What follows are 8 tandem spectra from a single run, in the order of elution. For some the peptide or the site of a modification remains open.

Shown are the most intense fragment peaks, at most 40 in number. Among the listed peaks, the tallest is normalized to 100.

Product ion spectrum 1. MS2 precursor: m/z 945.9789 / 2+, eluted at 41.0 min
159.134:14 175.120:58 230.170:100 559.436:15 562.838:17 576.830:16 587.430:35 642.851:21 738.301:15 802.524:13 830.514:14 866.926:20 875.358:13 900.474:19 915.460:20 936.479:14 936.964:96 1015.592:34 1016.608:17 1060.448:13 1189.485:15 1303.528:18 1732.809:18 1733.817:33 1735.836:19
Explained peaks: y1 (175.12), y6 (738.30), y7 (875.36), y9 (1060.45), y10 (1189.49), y11 (1303.53), b1 (587.43), b3 (830.51), b5 (1015.59), b6²⁺ (576.83), a1 (559.44), a3 (802.52), parent-H2O²⁺ (936.48), parent-NH3²⁺ (936.96), cleaved tag (230.17)
Potential peptides:
1. (+229.16)-K(+229.16)NEANHC(+57.02)VC(+57.02)GSR picked at isotope +1: 99%

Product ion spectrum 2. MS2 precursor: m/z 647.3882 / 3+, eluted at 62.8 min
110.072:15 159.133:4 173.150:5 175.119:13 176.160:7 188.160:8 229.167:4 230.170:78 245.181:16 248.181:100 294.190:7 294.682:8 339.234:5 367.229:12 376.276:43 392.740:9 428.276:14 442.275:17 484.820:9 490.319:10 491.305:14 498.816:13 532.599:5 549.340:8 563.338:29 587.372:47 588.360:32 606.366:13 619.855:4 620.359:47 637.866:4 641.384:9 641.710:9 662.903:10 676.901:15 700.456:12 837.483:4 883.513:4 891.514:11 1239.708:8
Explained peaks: y1 (376.28), y5²⁺ (442.28), y6²⁺ (498.82), y7²⁺ (563.34), parent-NH3³⁺ (641.38), immonium H (110.07), cleaved tag (230.17)
Potential peptides:
1. (+229.16)-TVLRDEIIAWHK(+229.16) picked at isotope +1: 15%
2. (+229.16)-TVLR(+0.98)DEIIAWHK(+229.16): 15%

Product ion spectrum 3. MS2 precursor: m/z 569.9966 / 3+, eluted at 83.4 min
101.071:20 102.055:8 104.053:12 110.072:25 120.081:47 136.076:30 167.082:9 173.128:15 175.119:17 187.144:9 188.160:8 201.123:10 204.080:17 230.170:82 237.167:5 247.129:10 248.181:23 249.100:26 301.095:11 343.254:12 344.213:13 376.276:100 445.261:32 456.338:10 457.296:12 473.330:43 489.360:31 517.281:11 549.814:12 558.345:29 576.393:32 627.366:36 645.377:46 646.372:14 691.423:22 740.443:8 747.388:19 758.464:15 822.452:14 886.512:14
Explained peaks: y1 (376.28), y2 (489.36), y3 (576.39), y4 (691.42), y5 (822.45), b1 (344.21), b2 (445.26), b3 (558.35), b4 (645.38), b5 (758.46), b6 (886.51), b4-H2O (627.37), b5-H2O (740.44), internal-LS-CO (173.13), internal-LS (201.12), immonium Q (101.07), immonium M (104.05), cleaved tag (230.17)
Potential peptides:
1. (+229.16)-NTLSLQMDSLK(+229.16): 75%

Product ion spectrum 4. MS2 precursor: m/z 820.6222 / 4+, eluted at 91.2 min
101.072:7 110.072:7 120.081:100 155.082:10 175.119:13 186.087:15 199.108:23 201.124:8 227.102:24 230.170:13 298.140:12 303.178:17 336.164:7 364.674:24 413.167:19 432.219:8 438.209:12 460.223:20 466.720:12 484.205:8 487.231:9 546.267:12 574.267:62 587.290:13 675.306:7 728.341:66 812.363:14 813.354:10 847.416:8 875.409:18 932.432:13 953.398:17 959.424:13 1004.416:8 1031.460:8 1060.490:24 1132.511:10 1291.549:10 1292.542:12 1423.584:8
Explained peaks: y1 (175.12), y2 (303.18), y3 (432.22), y4 (546.27), y5 (675.31), y6 (812.36), y10 (1291.55), y16²⁺ (953.40), b2 (460.22), b3 (574.27), b5 (728.34), b6 (875.41), b7 (932.43), b8 (1060.49), a6 (847.42), internal-PG (155.08), internal-GQ (186.09), internal-TP (199.11), internal-VT (201.12), internal-PE (227.10), internal-PEA (298.14), internal-PEAD (413.17), internal-PEADA (484.21), internal-PGFGQ (487.23), immonium Q (101.07), immonium H (110.07), immonium F (120.08), cleaved tag (230.17), y10 13C (1292.54)
Potential peptides:
1. (+229.16)-DDNPGFGQLVTPEADAMC(+57.02)TAFHENEQR picked at isotope +1: 30%

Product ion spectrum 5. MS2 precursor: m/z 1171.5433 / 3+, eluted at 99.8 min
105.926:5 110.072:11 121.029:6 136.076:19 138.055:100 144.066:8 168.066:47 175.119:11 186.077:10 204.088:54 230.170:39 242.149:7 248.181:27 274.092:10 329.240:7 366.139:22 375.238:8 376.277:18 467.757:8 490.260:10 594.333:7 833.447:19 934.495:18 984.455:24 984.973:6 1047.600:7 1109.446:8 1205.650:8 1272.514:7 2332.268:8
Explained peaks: y1 (175.12), y3 (375.24), y4 (490.26), y9 (1109.45), y10 (1272.51), b7 (833.45), b8 (934.50), b9 (1047.60), b11 (1205.65), immonium Y (136.08), cleaved tag (230.17)
Potential peptides:
1. (+229.16)-SGSTGTLTITGLQAEDEADYYC(+57.02)SAWDDSLR picked at isotope +1: 90%

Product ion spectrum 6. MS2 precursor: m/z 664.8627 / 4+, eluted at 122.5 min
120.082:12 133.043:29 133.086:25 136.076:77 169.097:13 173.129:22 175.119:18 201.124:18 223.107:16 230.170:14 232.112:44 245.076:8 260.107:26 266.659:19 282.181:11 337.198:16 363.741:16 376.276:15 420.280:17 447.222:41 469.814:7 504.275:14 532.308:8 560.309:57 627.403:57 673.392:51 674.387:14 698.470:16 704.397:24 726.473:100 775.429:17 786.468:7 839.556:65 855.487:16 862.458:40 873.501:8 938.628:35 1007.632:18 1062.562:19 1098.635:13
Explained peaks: y1 (175.12), y4 (504.28), y6 (704.40), y7 (775.43), y8 (862.46), y10 (1062.56), b2 (447.22), b3 (560.31), b4 (673.39), b5 (786.47), b6 (873.50), b6-H2O (855.49), a3 (532.31), immonium C(cam) (133.04), immonium Y (136.08), cleaved tag (230.17)
Potential peptides:
1. (+229.16)-GC(+57.02)ILLSYLDETVTVSASLESLR picked at isotope +1: 99%

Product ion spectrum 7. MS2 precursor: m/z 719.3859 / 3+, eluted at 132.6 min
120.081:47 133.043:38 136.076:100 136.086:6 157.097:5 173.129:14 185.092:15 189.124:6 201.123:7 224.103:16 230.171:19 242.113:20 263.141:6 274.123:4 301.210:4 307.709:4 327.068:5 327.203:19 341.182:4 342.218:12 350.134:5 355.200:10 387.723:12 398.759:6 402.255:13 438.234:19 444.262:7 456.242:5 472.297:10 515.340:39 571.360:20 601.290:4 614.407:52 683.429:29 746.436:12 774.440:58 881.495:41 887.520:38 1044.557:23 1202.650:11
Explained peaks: y2 (189.12), b1 (301.21), b2 (402.26), b3 (515.34), b4 (614.41), b5 (774.44), b6 (887.52), b9 (1202.65), internal-PS-CO (157.10), internal-IS-CO (173.13), internal-PS (185.09), internal-IS (201.12), internal-PSG-H2O (224.10), internal-PSG (242.11), internal-C(+57.02)L (274.12), internal-SDF (350.13), internal-PSGL (355.20), internal-PSGLT (456.24), immonium F (120.08), immonium C(cam) (133.04), immonium Y (136.08), cleaved tag (230.17)
Potential peptides:
1. (+229.16)-ATLVC(+57.02)LISDFYPSGLTVA: 90%

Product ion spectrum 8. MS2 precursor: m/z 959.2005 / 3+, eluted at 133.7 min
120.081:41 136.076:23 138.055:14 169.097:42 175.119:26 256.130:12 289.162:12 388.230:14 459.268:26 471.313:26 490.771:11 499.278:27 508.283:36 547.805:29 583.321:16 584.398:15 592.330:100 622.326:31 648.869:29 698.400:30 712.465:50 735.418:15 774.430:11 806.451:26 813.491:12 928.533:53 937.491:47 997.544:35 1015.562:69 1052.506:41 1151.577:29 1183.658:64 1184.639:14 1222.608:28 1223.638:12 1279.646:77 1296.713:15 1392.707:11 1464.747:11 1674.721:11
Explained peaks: y1 (175.12), y3 (289.16), y4 (388.23), y5 (459.27), y6 (622.33), y7 (735.42), y8 (806.45), y9 (937.49), y10 (1052.51), y11 (1151.58), y12 (1222.61), y13 (1279.65), y14 (1392.71), b2 (471.31), b3 (584.40), b4 (712.47), b5 (813.49), b6 (928.53), b7 (1015.56), b7-H2O (997.54), immonium Y (136.08)
Potential peptides:
1. (+229.16)-LQLQTDSP(+15.99)ALVALGAVDMALYAVGGR picked at isotope +1: 75%
2. (+229.16)-LQLQTDSPALVALGAVDM(+15.99)ALYAVGGR picked at isotope +1: 15%

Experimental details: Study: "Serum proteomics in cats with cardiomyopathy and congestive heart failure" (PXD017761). The sample material stems from Felis catus. Serum proteins reduced (DTT), alkylated (IAA), acetone-precipitated, trypsin-digested, TMT sixplex labelled with pooled internal standard (126); nanoLC C18 120 min gradient on Q Exactive Plus, positive DDA Top8, HCD. Sample details: material: serum. Digestion protease: trypsin.